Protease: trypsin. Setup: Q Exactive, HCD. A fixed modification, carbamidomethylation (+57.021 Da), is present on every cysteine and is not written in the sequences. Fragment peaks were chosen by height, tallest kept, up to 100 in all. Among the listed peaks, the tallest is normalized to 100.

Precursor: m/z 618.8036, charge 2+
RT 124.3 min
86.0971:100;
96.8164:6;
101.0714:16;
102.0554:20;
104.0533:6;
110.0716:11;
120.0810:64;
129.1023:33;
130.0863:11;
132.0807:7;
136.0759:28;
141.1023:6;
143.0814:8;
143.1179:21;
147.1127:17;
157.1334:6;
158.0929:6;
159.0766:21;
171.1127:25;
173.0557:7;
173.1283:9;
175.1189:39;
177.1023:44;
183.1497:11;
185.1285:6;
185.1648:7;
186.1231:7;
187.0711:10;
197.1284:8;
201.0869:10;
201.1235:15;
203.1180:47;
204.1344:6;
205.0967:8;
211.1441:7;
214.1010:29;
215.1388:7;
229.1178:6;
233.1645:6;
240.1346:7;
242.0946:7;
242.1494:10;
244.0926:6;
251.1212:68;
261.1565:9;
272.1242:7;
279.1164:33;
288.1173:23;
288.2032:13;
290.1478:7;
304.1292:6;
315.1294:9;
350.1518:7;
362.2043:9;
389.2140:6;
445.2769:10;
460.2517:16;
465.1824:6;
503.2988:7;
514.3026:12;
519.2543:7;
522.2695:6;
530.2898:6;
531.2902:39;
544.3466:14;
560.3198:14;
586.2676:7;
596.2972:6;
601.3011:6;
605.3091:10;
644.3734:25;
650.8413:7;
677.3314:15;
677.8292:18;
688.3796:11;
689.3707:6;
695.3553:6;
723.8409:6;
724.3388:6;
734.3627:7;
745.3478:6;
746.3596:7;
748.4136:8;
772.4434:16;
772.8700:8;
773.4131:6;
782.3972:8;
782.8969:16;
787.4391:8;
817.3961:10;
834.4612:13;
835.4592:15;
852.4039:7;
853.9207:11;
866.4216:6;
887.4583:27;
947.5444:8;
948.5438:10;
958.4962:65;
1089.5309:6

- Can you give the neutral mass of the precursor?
  1235.593 Da, i.e. (m/z − 1.00728) × 2.

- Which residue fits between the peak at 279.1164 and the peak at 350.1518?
  Observed difference: 71.0354. Matching residue: alanine (A). Residue mass: 71.0371.

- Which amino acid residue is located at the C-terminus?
  Arginine (R)

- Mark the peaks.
  y1 +R at 175.1189, y2 +D at 290.1478, y3 +V at 389.2140, y4 +A at 460.2517, y5 +A at 531.2902, y6 +I at 644.3734, y8 +DQ at 887.4583, y9 +A at 958.4962, y10 +M at 1089.5309, b2 +FM at 279.1164, b3 +A at 350.1518, b4 +D at 465.1824, y1-NH3 at 158.0929, a2 at 251.1212, internal-AAV at 242.1494, internal-ADQ at 315.1294, immonium L/I at 86.0971, immonium Q at 101.0714, immonium M at 104.0533, immonium F at 120.0810

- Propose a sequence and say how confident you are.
  #1 FMADQIAAVDR (0.99)

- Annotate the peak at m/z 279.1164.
  The signal at m/z 279.1164 corresponds to b2, namely the first 2 residues (FM), charge 1+.